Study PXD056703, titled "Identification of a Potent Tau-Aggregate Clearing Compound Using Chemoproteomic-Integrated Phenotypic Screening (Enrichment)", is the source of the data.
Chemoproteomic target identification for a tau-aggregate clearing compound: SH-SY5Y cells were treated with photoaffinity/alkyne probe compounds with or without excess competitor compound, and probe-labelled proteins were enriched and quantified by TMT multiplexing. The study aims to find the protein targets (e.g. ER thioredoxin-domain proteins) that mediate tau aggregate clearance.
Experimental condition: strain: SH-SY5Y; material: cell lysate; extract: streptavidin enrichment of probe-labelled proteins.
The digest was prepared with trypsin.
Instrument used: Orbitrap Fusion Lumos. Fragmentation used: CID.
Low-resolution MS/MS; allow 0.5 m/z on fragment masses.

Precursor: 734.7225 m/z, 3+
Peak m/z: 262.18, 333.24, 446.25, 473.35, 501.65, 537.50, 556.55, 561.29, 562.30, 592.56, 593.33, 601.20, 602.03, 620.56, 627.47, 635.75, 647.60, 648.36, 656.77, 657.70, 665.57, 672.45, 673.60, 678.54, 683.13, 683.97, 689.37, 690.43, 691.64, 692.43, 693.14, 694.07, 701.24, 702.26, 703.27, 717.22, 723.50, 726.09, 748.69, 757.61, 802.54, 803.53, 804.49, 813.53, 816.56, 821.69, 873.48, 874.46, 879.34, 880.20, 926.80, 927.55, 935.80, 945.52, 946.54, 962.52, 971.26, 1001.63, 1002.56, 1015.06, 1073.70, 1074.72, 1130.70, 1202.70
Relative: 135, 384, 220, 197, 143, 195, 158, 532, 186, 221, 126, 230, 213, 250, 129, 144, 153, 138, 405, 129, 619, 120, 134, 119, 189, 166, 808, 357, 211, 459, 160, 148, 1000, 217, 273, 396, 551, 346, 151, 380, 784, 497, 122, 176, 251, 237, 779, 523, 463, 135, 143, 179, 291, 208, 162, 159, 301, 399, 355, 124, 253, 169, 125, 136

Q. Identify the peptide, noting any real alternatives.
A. LTK(+229.16)EDEQQQALQDIASR
Estimated confidence: 0.99

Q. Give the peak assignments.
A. y2 at 262.18, y3 at 333.24, y4 at 446.25, b6++ at 473.35, y9++ at 501.65, b7++ at 537.50, y5 at 561.29, y5 M+1 at 562.30, b8-H2O++ at 592.56, b9++ at 665.57, y6-NH3 at 672.45, y6 at 689.37, y6 M+1 at 690.43, b10++ at 701.24, b11-H2O++ at 748.69, b11++ at 757.61, y7 at 802.54, y7 M+1 at 803.53, b5 at 816.56, b12++ at 821.69, y8 at 873.48, y8 M+1 at 874.46, b13++ at 879.34, b6-H2O at 927.55, b14++ at 935.80, b6 at 945.52, b15++ at 971.26, y9 at 1001.63, b7 at 1073.70, b7 M+1 at 1074.72

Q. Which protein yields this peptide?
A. DNA ligase 3 (LIG3, P49916), residues 387 to 403.

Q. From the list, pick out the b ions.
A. b5, b6, b7, b9, b10, b11, b12, b13, b14 and b15.